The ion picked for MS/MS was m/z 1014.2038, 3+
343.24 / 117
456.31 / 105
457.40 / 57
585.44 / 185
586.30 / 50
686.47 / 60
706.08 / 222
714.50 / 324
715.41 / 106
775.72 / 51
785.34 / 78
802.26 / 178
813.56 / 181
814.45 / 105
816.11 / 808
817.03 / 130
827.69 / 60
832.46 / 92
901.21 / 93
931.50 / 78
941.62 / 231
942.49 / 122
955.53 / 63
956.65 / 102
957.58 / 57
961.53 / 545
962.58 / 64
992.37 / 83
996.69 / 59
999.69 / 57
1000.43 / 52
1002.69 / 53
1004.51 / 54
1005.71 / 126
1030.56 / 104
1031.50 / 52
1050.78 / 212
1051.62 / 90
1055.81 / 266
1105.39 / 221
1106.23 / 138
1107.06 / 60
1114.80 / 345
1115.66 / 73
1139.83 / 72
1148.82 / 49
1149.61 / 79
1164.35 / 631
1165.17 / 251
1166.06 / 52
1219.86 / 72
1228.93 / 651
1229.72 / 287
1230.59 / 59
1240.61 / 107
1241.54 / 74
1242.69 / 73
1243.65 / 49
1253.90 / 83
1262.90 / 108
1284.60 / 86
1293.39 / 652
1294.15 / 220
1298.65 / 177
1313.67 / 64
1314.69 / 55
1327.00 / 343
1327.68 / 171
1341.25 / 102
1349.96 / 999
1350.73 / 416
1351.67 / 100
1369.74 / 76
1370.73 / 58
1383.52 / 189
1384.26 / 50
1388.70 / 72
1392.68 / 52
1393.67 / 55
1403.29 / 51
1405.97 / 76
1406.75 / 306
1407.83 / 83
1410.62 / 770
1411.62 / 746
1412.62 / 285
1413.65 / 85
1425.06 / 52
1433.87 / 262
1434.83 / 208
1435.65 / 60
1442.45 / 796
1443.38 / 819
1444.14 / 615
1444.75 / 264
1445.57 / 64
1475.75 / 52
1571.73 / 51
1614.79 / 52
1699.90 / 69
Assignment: (+229.16)-LLEEVQAC(+125.05)FSRPPSVVVSC(+125.05)AGITR (prob. 99%)
Mods: a TMT 6/10/11-plex tag on the N-terminus, N-ethylmaleimide on C8 and N-ethylmaleimide on C19 | Formula: C131[13C]4H219N34[15N]O40S2 | Monoisotopic mass: 3039.5725 Da | Explained intensity: 55% | Observed mass: 3039.590 Da | Order not shown by the fragments: A7-C8, S10-R11, P13-S14
Ion assignments:
343.24	b_1
456.31	b_2
585.44	b_3
586.30	b_3 isotope
686.47	a_4
706.08	y_13²⁺
714.50	b_4
715.41	b_4 isotope
813.56	b_5
814.45	b_5 isotope
816.11	b_11²⁺
827.69	y_15²⁺
832.46	y_7
901.21	y_16²⁺
931.50	y_8
941.62	b_6
942.49	b_6 isotope
956.65	b_14²⁺
1030.56	y_9
1031.50	y_9 isotope
1050.78	y_18²⁺
1055.81	b_16²⁺
1105.39	b_17²⁺
1114.80	y_19²⁺
1148.82	b_18²⁺
1164.35	y_20²⁺
1228.93	y_21²⁺
1240.61	b_8
1241.54	b_8 isotope
1253.90	b_19-H2O²⁺
1262.90	b_19²⁺
1293.39	y_22²⁺
1298.65	b_20²⁺
1313.67	y_12
1314.69	y_12 isotope
1327.00	b_21²⁺
1349.96	y_23²⁺
1369.74	b_9-H2O
1383.52	b_22²⁺
1410.62	y_13
1411.62	y_13 isotope
1433.87	b_23²⁺

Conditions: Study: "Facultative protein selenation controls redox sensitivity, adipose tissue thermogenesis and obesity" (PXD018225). Source organism: Mus musculus. Peptides were generated by digestion with trypsin. Mass spectrometer: LTQ Orbitrap Velos. Fragmentation method: CID. Expect fragment mass errors of up to 0.5 m/z.